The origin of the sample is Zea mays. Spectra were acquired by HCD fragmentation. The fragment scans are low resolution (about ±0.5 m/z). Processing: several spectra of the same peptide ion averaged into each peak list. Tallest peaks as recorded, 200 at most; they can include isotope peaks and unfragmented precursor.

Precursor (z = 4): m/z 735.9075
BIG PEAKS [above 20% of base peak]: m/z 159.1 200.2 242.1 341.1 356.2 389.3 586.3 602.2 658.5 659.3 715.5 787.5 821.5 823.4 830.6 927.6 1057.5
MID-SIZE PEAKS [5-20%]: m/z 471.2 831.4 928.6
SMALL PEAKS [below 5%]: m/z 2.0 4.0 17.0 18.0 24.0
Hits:
- LLEPVYLVEIQAPENALGGIYGVLNQK, strong, 90%
Modified residues: none
Chemical formula: C136H218N32O40
Share of listed intensity explained: 55%
Peak annotations: [(356.2, "b3"), (389.3, "y3"), (658.5, "y6"), (659.3, "y6 isotope"), (715.5, "b6"), (821.5, "y7"), (927.6, "b8"), (928.6, "b8 isotope"), (1057.5, "y20 2+")]